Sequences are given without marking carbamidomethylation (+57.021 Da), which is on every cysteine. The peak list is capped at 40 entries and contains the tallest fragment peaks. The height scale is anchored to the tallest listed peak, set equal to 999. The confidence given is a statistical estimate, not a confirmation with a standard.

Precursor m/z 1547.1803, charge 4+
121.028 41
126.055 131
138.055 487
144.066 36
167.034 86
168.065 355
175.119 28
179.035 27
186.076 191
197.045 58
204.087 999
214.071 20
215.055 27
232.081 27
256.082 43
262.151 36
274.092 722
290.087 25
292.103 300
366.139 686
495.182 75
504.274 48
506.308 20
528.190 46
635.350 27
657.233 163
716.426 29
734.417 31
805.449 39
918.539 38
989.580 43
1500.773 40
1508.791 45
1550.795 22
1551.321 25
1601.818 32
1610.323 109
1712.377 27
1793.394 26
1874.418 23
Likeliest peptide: VVHAVEVALATFNAESNGSYLQLVEISR with an N-glycan of about 3169 Da, composition not settled (0.90)
Precursor neutral mass: 6184.692 Da
Matched peaks: {"138.055": "ox HexNAc fragment", "144.066": "ox HexNAc fragment", "168.065": "ox HexNAc-2H2O", "175.119": "y_1", "186.076": "ox HexNAc-H2O", "204.087": "ox HexNAc", "262.151": "y_2", "274.092": "ox NeuAc-H2O", "292.103": "ox NeuAc", "366.139": "ox HexHexNAc", "504.274": "y_4", "506.308": "b_5", "528.190": "ox Hex2HexNAc", "635.350": "b_6", "657.233": "ox HexHexNAcNeuAc", "716.426": "y_6", "734.417": "b_7", "805.449": "b_8", "918.539": "b_9", "989.580": "b_10", "1508.791": "Y0^2", "1610.323": "Y1^2"}

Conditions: The sample material stems from Homo sapiens. The sample: strain: A431; treatment: BH3-mimetic cocktail (ABT-737 plus S63845); dose: 2.5 µM ABT-737, 0.5 µM S63845. The protein sample was treated with trypsin for digestion. These are HCD spectra acquired on Orbitrap Eclipse.